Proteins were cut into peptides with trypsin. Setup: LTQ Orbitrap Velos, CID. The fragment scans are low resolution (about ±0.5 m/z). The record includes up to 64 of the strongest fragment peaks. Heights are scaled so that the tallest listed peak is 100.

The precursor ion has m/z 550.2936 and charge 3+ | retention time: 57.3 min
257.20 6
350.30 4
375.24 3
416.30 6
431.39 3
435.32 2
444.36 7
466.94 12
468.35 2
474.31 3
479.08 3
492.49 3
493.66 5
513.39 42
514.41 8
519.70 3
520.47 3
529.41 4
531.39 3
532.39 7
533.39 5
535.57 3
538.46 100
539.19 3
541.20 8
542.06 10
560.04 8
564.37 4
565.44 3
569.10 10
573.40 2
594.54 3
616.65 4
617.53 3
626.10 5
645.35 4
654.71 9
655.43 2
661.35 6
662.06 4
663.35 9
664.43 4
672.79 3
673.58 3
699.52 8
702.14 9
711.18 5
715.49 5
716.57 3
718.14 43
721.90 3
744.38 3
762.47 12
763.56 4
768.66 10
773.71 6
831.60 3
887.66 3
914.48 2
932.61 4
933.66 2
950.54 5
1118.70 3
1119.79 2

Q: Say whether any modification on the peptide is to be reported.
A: None.

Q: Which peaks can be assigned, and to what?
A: y4 at 416.30, y8^2 at 444.36, b9-H2O^2 at 466.94, y5 at 513.39, y5 13C at 514.41, b5 at 564.37, b10^2 at 569.10, b6-H2O at 645.35, b6 at 663.35, b6 13C at 664.43, y6 at 699.52, b7 at 762.47, b7 13C at 763.56, y8 at 887.66, b9 at 950.54

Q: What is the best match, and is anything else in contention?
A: YGETIVVSTWPAAVR [firm]

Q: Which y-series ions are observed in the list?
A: y4, y5, y6 and y8.